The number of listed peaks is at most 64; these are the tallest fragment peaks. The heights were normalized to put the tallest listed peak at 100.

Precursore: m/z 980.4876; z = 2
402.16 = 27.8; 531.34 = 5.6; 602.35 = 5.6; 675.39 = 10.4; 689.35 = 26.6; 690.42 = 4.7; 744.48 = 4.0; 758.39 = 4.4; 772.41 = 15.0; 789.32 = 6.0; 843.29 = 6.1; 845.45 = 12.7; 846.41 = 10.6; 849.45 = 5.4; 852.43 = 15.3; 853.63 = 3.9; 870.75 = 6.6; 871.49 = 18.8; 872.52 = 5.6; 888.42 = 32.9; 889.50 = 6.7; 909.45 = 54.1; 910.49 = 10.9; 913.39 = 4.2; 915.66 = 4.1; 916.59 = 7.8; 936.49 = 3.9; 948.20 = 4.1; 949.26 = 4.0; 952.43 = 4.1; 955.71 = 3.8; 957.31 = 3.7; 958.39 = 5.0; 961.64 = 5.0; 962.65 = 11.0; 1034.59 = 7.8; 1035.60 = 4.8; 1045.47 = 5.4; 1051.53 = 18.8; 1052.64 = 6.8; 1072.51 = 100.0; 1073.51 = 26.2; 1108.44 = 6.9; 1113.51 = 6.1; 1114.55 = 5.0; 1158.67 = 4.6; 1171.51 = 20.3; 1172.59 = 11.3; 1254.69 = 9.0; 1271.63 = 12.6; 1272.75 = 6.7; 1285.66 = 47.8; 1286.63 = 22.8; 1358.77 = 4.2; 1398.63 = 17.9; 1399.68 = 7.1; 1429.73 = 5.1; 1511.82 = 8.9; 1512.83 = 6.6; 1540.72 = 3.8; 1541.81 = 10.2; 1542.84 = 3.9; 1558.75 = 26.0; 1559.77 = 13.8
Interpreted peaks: y4 at 402.16; y5 +E at 531.34; y6 +A at 602.35; y7 +S at 689.35; y8 +Y at 852.43; y9 +G at 909.45; y10 +Y at 1072.51; y11 +V at 1171.51; y12 +N at 1285.66; y13 +L at 1398.63; y14 +L at 1511.82; y16²⁺ +GE at 849.45; b6 at 675.39; b7 +N at 789.32; b8 +V at 888.42; b9 +Y at 1051.53; b10 +G at 1108.44; b11 +Y at 1271.63; b12 +S at 1358.77; b13 +A at 1429.73; b14 +E at 1558.75; b7-NH3 at 772.41; b8-NH3 at 871.49; b9-NH3 at 1034.59; b11-NH3 at 1254.69; b14-H2O at 1540.72; b14-NH3 at 1541.81; y7 isotope at 690.42; b8-NH3 isotope at 872.52; b8 isotope at 889.50; y9 isotope at 910.49; b9-NH3 isotope at 1035.60; b9 isotope at 1052.64; y10 isotope at 1073.51; y11 isotope at 1172.59; b11 isotope at 1272.75; y12 isotope at 1286.63; y13 isotope at 1399.68; y14 isotope at 1512.83; b14-NH3 isotope at 1542.84; b14 isotope at 1559.77
Top hit: VYGELLNVYGYSAEPSAK
Reliability: 0.99
Monoisotopic mass: 1958.9626 Da
Error: -1.0 ppm
Explained intensity: 84%
Bonds covered: 12 of 17
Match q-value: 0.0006
Protein's organism: Butyrivibrio fibrisolvens
Precursor neutral mass: 1958.961 Da

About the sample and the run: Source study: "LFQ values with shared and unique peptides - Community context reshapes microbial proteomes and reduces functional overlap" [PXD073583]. The sample: medium: YCFA medium. The proteins underwent trypsin digestion. These are CID spectra. Fragment tolerance: 0.5 m/z.